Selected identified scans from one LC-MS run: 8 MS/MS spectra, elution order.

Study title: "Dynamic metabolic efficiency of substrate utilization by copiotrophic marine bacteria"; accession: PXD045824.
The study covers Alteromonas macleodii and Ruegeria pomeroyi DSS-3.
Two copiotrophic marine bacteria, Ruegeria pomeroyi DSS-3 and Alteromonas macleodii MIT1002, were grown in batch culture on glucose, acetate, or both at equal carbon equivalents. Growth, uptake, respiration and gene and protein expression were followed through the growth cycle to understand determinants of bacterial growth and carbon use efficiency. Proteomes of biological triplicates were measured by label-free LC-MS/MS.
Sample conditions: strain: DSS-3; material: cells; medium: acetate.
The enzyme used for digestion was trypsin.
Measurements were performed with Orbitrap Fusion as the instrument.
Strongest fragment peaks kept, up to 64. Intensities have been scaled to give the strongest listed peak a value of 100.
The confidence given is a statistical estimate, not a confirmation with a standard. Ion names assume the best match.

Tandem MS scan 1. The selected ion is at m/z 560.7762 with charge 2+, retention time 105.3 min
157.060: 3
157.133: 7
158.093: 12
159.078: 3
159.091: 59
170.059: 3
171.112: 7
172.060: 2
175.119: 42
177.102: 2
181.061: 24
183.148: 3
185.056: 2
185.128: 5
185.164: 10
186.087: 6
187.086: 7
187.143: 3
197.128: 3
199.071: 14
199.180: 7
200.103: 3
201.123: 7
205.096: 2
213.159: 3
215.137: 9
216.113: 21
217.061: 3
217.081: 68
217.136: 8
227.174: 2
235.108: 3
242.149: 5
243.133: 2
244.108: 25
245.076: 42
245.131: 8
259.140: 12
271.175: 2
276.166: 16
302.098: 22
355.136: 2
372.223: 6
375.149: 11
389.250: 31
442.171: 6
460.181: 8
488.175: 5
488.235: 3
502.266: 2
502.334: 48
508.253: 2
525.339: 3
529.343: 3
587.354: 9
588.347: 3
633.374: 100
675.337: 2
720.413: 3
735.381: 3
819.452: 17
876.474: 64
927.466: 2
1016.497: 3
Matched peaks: 175.119 -> y1, 276.166 -> y2, 389.250 -> y3, 502.334 -> y4, 633.374 -> y5, 819.452 -> y6, 876.474 -> y7, 245.076 -> b2, 302.098 -> b3, 488.175 -> b4, 158.093 -> y1-NH3, 259.140 -> y2-NH3, 372.223 -> y3-NH3, 217.081 -> a2, 460.181 -> a4, 187.143 -> internal-LT-CO, 197.128 -> internal-LT-H2O, 199.180 -> internal-IL-CO, 215.137 -> internal-LT, 216.113 -> internal-GW-CO, 217.136 -> internal-MI-CO, 227.174 -> internal-IL, 244.108 -> internal-GW, 245.131 -> internal-MI, 375.149 -> internal-GWM, 488.235 -> internal-GWMI, 159.091 -> immonium W
Call: DEGWMILTR (near certain)
Explained intensity: 79% | Protein: Inner membrane-spanning protein YciB (ispZ, Q5LTS6) | Location: 135-143 | Order not shown by the fragments: D1-E2

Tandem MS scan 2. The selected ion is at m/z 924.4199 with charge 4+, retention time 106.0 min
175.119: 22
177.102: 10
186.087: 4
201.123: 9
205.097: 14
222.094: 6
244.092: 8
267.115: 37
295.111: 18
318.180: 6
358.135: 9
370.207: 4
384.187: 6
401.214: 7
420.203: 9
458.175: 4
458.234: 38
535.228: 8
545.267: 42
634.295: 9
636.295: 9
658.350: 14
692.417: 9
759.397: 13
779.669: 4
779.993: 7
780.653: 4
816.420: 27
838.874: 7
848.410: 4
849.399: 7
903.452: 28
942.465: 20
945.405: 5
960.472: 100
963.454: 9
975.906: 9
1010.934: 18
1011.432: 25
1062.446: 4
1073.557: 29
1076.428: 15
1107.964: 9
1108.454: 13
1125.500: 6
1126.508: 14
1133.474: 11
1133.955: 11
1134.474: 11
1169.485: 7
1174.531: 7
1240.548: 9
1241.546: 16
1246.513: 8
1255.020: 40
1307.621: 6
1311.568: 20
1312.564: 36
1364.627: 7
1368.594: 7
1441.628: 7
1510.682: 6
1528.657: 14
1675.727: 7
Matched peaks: 175.119 -> y1, 401.214 -> y3, 458.234 -> y4, 545.267 -> y5, 658.350 -> y6, 759.397 -> y7, 816.420 -> y8, 903.452 -> y9, 960.472 -> y10, 1073.557 -> y11, 295.111 -> b2, 458.175 -> b3, 1675.727 -> b14, 1010.934 -> b18++, 1133.474 -> b20++, 1255.020 -> b23++, 384.187 -> y3-NH3, 942.465 -> y10-H2O, 267.115 -> a2, 186.087 -> internal-NA, 201.123 -> internal-IS, 244.092 -> internal-AGD, 358.135 -> internal-NAGD, 1011.432 -> b18++ M+1
Call: MYYSAAEQLC[Carbamidomethyl]HHAIGGC[Carbamidomethyl]AMNAGDLLGSGTISGPER (near certain)
Explained intensity: 59% | Protein: fumarylacetoacetase (hmgB, Q5LVL5) | Location: 320-354 | Order not shown by the fragments: M1-Y2, S4-I14, G15-A18, M19-N20, A21-D23, P33-E34

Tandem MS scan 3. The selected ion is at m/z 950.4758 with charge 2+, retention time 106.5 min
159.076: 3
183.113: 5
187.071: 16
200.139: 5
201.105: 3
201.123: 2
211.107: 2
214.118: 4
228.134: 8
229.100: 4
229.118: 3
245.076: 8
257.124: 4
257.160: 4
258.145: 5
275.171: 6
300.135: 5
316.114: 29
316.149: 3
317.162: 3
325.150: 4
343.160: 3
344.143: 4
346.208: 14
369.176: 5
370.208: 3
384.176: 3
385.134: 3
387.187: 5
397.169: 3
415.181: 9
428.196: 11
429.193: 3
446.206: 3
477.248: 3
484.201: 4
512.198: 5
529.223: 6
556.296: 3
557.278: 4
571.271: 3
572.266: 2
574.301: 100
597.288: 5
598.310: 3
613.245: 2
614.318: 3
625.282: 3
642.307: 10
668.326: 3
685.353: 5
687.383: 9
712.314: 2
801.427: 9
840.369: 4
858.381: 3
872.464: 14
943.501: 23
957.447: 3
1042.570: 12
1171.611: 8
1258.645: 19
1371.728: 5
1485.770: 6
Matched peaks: 275.171 -> y2, 346.208 -> y3, 477.248 -> y4, 574.301 -> y5, 687.383 -> y6, 801.427 -> y7, 872.464 -> y8, 943.501 -> y9, 1042.570 -> y10, 1171.611 -> y11, 1258.645 -> y12, 1371.728 -> y13, 1485.770 -> y14, 187.071 -> b2, 316.114 -> b3, 415.181 -> b4, 529.223 -> b5, 642.307 -> b6, 858.381 -> b8, 957.447 -> b9, 257.160 -> y2-H2O, 258.145 -> y2-NH3, 557.278 -> y5-NH3, 397.169 -> b4-H2O, 512.198 -> b5-NH3, 625.282 -> b6-NH3, 712.314 -> b7-NH3, 840.369 -> b8-H2O, 159.076 -> a2, 387.187 -> a4, 614.318 -> a6, 183.113 -> internal-LS-H2O, 200.139 -> internal-NL-CO, 201.105 -> internal-PM-CO, 201.123 -> internal-LS, 211.107 -> internal-EV-H2O, 214.118 -> internal-VN, 228.134 -> internal-NL, 229.100 -> internal-PM, 229.118 -> internal-EV, 245.076 -> internal-DE, 257.124 -> internal-AAN, 300.135 -> internal-PMA, 316.149 -> internal-SEV, 325.150 -> internal-EVN-H2O, 343.160 -> internal-EVN, 344.143 -> internal-DEV, 370.208 -> internal-AANI, 428.196 -> internal-PMAQ
Call: ADEVNLSEVAANIPMAQK (near certain)
Explained intensity: 90% | Protein: Ferric iron ABC transporter, periplasmic ferric iron-binding protein (SPO3287, Q5LNC5) | Location: 324-341 | Order not shown by the fragments: A1-D2, Q17-K18

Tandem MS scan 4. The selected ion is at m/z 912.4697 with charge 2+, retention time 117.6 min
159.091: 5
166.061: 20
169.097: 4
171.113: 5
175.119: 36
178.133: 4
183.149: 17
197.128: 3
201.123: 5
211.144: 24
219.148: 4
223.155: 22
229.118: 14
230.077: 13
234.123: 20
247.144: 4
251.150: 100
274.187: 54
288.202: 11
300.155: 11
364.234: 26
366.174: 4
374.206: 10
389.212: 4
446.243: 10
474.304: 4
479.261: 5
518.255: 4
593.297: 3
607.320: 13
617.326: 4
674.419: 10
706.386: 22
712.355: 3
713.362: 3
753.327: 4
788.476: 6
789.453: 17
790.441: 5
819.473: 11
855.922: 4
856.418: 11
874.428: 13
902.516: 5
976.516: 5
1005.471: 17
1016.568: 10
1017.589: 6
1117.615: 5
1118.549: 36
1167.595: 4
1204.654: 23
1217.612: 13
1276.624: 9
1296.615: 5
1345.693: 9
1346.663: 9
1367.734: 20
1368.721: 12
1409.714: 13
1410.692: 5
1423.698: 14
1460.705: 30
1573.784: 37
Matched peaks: 175.119 -> y1, 274.187 -> y2, 389.212 -> y3, 518.255 -> y4, 617.326 -> y5, 874.428 -> y7, 1005.471 -> y8, 1118.549 -> y9, 1217.612 -> y10, 1345.693 -> y11, 1460.705 -> y12, 1573.784 -> y13, 855.922 -> y14++, 251.150 -> b2, 364.234 -> b3, 479.261 -> b4, 607.320 -> b5, 706.386 -> b6, 819.473 -> b7, 856.418 -> y7-H2O, 223.155 -> a2, 201.123 -> internal-ID-CO, 229.118 -> internal-ID, 366.174 -> internal-HID
Call: LHIDQVLMQEVEDVR (near certain)
Explained intensity: 57% | Protein: Signal recognition particle protein (ffh, Q5LNF9) | Location: 196-210 | Order not shown by the fragments: Q9-E10

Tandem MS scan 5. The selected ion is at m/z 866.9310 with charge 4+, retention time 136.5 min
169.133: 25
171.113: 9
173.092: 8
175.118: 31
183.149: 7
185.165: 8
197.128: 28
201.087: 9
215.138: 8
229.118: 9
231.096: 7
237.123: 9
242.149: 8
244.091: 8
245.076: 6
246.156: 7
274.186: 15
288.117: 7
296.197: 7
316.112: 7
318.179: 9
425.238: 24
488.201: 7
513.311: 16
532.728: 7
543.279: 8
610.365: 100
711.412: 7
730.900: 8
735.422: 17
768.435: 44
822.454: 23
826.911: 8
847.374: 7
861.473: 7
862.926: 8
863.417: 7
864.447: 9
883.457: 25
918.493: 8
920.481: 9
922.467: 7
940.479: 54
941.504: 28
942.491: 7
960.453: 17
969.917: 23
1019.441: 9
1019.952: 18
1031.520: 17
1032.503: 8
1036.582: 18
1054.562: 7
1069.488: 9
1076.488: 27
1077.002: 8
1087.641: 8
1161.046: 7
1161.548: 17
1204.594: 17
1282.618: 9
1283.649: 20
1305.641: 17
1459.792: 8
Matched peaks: 175.118 -> y1, 246.156 -> y2, 513.311 -> y5, 610.365 -> y6, 711.412 -> y7, 768.435 -> y8, 883.457 -> y9, 940.479 -> y10, 173.092 -> b2, 288.117 -> b3, 488.201 -> b5, 922.467 -> y10-H2O, 244.091 -> internal-DGA, 296.197 -> internal-PVV, 316.112 -> internal-ADE, 318.179 -> internal-AFV, 425.238 -> internal-PVVE
Call: TADEAFTTSASAFVMPVVEIDGATLGDGTPGPIAR (very likely)
Explained intensity: 39% | Protein: Probable branched-chain-amino-acid aminotransferase (SPO3604, Q5LMF9) | Location: 237-271 | Order not shown by the fragments: T1-A2, E4-A5, F6-L25, G31-I33

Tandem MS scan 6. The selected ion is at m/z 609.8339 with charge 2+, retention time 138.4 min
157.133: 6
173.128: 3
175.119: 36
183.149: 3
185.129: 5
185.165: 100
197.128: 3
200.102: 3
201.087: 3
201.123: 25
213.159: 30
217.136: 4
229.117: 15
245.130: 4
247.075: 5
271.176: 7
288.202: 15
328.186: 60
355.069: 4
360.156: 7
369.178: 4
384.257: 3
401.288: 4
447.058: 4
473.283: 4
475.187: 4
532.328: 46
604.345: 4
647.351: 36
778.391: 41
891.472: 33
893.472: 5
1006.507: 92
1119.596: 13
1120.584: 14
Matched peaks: 175.119 -> y1, 288.202 -> y2, 401.288 -> y3, 532.328 -> y4, 647.351 -> y5, 778.391 -> y6, 891.472 -> y7, 1006.507 -> y8, 1119.596 -> y9, 213.159 -> b2, 328.186 -> b3, 271.176 -> y2-NH3, 384.257 -> y3-NH3, 185.165 -> a2, 201.123 -> internal-LD-CO, 217.136 -> internal-LM-CO, 229.117 -> internal-LD, 245.130 -> internal-LM, 247.075 -> internal-MD, 360.156 -> internal-DLM, 475.187 -> internal-DLMD
Call: VLDLMDMILR (near certain)
Explained intensity: 90% | Protein: DNA polymerase III subunit gamma/tau (dnaX, Q5LML3) | Location: 260-269 | Order not shown by the fragments: none

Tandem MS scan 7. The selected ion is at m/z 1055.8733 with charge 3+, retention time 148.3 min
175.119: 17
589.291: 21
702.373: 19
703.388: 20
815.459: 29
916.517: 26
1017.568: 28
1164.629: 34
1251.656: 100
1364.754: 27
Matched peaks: 175.119 -> y1, 589.291 -> y5, 702.373 -> y6, 815.459 -> y7, 916.517 -> y8, 1017.568 -> y9, 1164.629 -> y10, 1251.656 -> y11, 1364.754 -> y12
Call: SGANLTC[Carbamidomethyl]TVSPIQNGSTLISFTTLIDDLAR (very likely)
Explained intensity: 94% | Protein: PAS domain-containing protein (SPO3868, Q5LLQ4) | Location: 464-493 | Order not shown by the fragments: S1-L18, D26-A29

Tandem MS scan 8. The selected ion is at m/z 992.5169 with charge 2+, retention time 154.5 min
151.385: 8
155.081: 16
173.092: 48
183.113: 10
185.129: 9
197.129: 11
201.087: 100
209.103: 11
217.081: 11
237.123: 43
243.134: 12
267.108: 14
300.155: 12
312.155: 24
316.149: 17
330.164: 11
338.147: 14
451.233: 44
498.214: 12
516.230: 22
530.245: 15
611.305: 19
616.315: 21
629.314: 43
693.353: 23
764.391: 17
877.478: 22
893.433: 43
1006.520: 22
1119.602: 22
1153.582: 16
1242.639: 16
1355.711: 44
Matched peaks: 237.123 -> y2, 616.315 -> y5, 1242.639 -> y11, 1355.711 -> y12, 201.087 -> b2, 300.155 -> b3, 516.230 -> b5, 629.314 -> b6, 498.214 -> b5-H2O, 611.305 -> b6-H2O, 173.092 -> a2, 185.129 -> internal-AL, 209.103 -> internal-AH, 217.081 -> internal-DT, 243.134 -> internal-IE, 267.108 -> internal-HE, 312.155 -> internal-DTL-H2O, 316.149 -> internal-VDT, 330.164 -> internal-DTL, 338.147 -> internal-AHE, 451.233 -> internal-ELAH
Call: AEVDTLIEALELAHELFA (very likely)
Explained intensity: 71% | Protein: Cysteine desulfurase (sufS, Q5LRV9) | Location: 389-406 | Order not shown by the fragments: A1-E2, D4-T5, E8-A13, H14-L16, F17-A18